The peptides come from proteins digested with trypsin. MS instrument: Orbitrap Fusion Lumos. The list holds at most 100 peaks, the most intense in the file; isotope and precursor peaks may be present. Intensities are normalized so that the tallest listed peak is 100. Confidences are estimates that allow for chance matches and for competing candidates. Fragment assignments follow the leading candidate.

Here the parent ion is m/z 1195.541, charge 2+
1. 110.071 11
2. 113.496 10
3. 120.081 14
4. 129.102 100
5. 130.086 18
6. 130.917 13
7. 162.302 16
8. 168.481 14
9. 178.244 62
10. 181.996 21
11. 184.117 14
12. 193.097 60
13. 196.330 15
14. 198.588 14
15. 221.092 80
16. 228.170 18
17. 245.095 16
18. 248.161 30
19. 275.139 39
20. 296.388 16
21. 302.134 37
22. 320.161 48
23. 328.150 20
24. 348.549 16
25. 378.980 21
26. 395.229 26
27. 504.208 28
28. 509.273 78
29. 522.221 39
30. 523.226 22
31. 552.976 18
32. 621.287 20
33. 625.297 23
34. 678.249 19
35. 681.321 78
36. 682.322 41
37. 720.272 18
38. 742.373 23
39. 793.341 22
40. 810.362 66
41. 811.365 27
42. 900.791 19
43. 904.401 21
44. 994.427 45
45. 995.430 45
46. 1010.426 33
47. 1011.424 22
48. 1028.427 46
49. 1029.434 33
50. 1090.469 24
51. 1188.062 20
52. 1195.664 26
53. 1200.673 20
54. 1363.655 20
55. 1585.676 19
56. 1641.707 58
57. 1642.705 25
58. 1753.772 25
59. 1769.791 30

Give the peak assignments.
120.081  imm(F)
129.102  y(1)-H2O
130.086  y(1)-NH3
193.097  a(2)
221.092  b(2)
228.170  VK internal
248.161  y(2)
302.134  VSD internal
320.161  b(3)
395.229  y(3)
504.208  b(5)-H2O
509.273  y(4)
522.221  b(5)
523.226  b(5) isotope
621.287  b(6)
681.321  y(6)
682.322  y(6) isotope
793.341  y(7)-NH3
810.362  y(7)
811.365  y(7) isotope
904.401  b(9)-NH3
1010.426  y(8)-H2O
1011.424  y(8)-H2O isotope
1028.427  y(8)
1029.434  y(8) isotope
1641.707  y(14)
1642.705  y(14) isotope
1769.791  y(15)

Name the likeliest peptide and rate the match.
1) GYVSDVKGDNDLVW[Dioxidation]EGDNFTK - 0.90

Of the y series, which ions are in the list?
y2, y3, y4, y6, y7, y8, y14 and y15.